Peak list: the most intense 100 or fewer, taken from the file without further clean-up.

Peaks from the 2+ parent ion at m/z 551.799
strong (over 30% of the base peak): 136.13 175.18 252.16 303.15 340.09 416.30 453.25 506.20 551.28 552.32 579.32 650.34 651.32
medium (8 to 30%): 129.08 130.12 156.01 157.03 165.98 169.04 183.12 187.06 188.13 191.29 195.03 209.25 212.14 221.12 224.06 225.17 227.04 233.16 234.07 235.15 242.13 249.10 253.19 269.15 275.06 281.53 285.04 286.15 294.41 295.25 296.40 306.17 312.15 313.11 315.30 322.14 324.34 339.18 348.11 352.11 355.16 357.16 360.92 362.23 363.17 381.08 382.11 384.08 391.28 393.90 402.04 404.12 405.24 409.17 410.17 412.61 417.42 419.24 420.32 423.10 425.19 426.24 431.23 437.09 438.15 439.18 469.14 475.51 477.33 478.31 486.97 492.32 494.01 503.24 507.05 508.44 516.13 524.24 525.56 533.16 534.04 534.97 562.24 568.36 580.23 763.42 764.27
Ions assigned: 136.13 [Imm-Y], 175.18 [y1], 227.04 [b2], 286.15 [y2-NH3], 303.15 [y2], 312.15 [a3], 322.14 [b3-H2O], 340.09 [b3], 416.30 [y3], 417.42 [y3 iso1], 453.25 [b4], 524.24 [b5], 579.32 [y4], 580.23 [y4 iso1], 650.34 [y5], 651.32 [y5 iso1], 763.42 [y6], 764.27 [y6 iso1]
Plausible peptides: {"[-17.0265]-QDLLAYLQR": "confident, 99%"}
Modifications: ammonia loss on the N-terminus; Calculated monoisotopic mass: 1101.5819 Da; Bonds covered: 7 of 8; Precursor neutral mass: 1101.583 Da; Order not fixed by the main ion series: Q1-D2

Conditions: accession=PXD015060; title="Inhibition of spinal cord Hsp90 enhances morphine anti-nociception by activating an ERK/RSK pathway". Sample species: Mus musculus. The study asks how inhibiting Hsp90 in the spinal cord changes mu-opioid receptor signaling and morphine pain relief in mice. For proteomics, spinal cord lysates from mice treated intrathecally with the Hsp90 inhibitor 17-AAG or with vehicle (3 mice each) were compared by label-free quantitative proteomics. The instrument was Orbitrap Fusion Lumos. Fragment masses are of low resolution, good to about 0.5 m/z.